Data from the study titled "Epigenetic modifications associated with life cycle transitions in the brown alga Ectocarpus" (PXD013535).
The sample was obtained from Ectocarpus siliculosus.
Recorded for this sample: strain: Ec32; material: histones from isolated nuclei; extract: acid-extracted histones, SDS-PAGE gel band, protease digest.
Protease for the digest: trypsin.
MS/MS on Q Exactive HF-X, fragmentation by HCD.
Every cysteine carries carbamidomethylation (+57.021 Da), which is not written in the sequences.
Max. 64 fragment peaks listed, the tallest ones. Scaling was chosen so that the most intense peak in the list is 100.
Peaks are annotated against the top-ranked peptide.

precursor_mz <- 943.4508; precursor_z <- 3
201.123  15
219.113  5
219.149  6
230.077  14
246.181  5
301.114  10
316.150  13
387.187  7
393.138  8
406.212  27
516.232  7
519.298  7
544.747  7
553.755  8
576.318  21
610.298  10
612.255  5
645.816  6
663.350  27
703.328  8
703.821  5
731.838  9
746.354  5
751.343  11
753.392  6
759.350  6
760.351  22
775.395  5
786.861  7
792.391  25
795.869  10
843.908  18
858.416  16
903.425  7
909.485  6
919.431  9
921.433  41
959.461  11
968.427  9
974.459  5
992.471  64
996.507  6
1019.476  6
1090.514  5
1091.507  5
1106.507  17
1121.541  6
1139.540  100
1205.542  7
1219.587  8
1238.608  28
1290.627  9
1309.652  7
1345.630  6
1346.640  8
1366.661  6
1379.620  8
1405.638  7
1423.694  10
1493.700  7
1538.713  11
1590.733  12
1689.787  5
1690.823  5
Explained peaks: 246.181 y2, 406.212 y3, 519.298 y4, 576.318 y5, 663.350 y6, 792.391 y7, 921.433 y8, 992.471 y9, 1139.540 y10, 1238.608 y11, 1309.652 y12, 1366.661 y13, 1423.694 y14, 1538.713 y15, 201.123 b2, 316.150 b3, 387.187 b4, 516.232 b5, 759.350 b7, 858.416 b8, 959.461 b9, 1106.507 b10, 553.755 b10^2, 1219.587 b11, 610.298 b11^2, 1290.627 b12, 645.816 b12^2, 1405.638 b13, 703.328 b13^2, 731.838 b14^2, 760.351 b15^2, 1590.733 b16, 795.869 b16^2, 1689.787 b17, 903.425 y8-H2O, 974.459 y9-H2O, 1121.541 y10-H2O, 544.747 b10-H2O^2, 751.343 b15-H2O^2, 786.861 b16-H2O^2, 219.113 internal FA, 230.077 internal DGG, 301.114 internal ADGG
Putative peptide: SLDAEDKVTM[Oxidation]LADGGAVFAEESGLCVK (99%)
PTMs: oxidation on M10; Calculated monoisotopic mass: 2827.3256 Da; Error: +1.8 ppm; Cleavages seen: 23 of 26; Protein match: Peroxyredoxin (PRX5, D8LG20); Observed mass: 2827.331 Da; Residues whose order the peaks leave open: S1-L2, D6-K7, V26-K27